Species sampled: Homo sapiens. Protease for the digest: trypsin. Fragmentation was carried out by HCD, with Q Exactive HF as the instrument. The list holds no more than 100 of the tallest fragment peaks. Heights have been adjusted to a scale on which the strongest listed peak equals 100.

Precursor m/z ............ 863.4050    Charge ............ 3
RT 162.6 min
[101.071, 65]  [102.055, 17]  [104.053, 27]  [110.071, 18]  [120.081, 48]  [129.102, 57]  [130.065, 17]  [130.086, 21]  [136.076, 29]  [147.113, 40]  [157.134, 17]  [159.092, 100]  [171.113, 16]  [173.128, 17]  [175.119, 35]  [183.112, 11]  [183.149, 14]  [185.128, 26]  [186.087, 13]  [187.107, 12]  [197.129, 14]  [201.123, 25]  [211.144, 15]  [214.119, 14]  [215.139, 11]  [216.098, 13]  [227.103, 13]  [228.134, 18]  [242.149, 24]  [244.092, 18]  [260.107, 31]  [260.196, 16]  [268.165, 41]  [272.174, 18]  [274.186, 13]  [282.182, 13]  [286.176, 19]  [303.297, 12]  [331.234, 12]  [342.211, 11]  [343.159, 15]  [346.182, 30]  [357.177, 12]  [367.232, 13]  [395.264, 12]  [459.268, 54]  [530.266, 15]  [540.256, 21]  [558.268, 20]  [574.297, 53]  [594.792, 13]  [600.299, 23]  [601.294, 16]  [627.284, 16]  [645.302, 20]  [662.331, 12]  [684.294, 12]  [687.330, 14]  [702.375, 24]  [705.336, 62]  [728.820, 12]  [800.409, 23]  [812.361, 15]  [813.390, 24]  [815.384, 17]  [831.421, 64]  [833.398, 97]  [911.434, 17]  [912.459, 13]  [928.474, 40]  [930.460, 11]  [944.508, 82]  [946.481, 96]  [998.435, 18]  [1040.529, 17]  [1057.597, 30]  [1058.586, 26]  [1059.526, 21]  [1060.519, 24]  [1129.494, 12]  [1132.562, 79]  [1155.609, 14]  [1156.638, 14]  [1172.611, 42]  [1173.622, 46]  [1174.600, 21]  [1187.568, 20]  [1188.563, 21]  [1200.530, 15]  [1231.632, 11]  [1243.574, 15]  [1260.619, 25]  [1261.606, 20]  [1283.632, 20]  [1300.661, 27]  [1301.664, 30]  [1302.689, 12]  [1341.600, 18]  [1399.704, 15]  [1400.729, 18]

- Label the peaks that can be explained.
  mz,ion
175.119,y1 +R
346.182,y3 +GN
459.268,y4 +L
574.297,y5 +D
705.336,y6 +M
833.398,y7 +Q
946.481,y8 +L
1132.562,y9 +W
1260.619,y10 +Q
558.268,b6
645.302,b7 +S
813.390,b9 +PA
1129.494,b12 +DSN
1200.530,b13 +A
687.330,y6-H2O
815.384,y7-H2O
928.474,y8-H2O
540.256,b6-H2O
627.284,b7-H2O
129.102,a2
216.098,int. GTG
101.071,imm(Q)
104.053,imm(M)
159.092,imm(W)

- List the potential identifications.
  #1 VGTGGWSPADSNAQQWLQMDLGNR, secure
Apparently also in the isolation window: VNKEESLQMQVQDILEQNEALK (3+), giving y1 147.113, b2 214.119, y2 260.196, y3 331.234, b5 600.299, y6 702.375, y7 831.421, y8 944.508, y9 1057.597, y10 1172.611, b10 1187.568